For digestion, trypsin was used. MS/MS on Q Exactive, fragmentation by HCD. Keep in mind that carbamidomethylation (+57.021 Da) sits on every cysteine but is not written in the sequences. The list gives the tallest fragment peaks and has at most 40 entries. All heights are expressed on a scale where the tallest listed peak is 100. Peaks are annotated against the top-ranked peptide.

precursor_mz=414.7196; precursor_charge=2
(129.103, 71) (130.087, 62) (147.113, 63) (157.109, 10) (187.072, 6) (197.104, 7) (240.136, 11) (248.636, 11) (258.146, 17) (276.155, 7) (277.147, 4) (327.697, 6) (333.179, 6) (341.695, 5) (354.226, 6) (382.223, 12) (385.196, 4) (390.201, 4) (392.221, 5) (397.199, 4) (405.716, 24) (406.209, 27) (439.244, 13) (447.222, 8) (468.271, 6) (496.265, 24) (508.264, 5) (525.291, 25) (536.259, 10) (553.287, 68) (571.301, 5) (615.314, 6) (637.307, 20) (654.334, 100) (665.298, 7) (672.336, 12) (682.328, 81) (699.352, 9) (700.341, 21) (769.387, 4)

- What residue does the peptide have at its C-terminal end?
  Lysine, symbol K.

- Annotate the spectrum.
  147.113  y1 +K
276.155  y2 +E
333.179  y3 +G
390.201  y4 +G
447.222  y5 +G
615.314  y7 +PA
672.336  y8 +G
382.223  b4
439.244  b5 +G
496.265  b6 +G
248.636  b6^2+
553.287  b7 +G
277.147  b7^2+
682.328  b8 +E
129.103  y1-H2O
130.087  y1-NH3
258.146  y2-H2O
197.104  b2-NH3
536.259  b7-NH3
665.298  b8-NH3
354.226  a4
468.271  a6
525.291  a7
654.334  a8
405.716  p-H2O^2+
406.209  p-NH3^2+
187.072  GE internal

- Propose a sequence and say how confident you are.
  RGPAGGGEK (firm)

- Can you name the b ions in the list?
  b4, b5, b6, b7 and b8.

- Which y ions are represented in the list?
  y1, y2, y3, y4, y5, y7 and y8.

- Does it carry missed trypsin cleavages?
  Uncut after R1; total 1.